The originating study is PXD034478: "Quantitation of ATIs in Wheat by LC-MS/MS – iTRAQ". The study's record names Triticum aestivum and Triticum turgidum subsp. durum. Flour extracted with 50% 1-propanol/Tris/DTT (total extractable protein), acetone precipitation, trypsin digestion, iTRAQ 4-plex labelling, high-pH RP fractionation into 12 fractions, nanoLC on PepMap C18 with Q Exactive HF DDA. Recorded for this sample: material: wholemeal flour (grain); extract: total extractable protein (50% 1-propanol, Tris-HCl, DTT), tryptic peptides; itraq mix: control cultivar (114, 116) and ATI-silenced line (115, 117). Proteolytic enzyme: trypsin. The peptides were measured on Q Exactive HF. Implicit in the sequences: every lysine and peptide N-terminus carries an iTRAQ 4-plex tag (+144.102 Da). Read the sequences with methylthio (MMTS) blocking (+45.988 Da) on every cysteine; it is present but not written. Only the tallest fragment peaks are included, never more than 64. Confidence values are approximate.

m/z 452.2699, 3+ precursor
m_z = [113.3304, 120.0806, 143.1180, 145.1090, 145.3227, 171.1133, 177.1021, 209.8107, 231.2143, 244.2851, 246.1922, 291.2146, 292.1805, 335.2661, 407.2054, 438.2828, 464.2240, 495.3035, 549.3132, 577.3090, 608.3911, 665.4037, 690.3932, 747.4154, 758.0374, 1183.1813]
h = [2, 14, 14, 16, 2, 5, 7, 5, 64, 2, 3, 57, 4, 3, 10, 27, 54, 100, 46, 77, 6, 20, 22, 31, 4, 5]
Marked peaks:
291.21 y1 +K
438.28 y2 +F
495.30 y3 +G
608.39 y4 +L
665.40 y5 +G
292.18 b1 +F
407.21 b2 +D
464.22 b3 +G
577.31 b4 +I
690.39 b5 +L
747.42 b6 +G
549.31 a4
143.12 int(GI-CO)
171.11 int(GI)
120.08 immonium F
145.11 tag ion
First choice: FDGILGLGFK
P(correct): 0.99
Mods: only the fixed ones
Bonds covered: 9 of 9
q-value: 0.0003
Neutral mass: 1353.788 Da
Order not shown by the fragments: none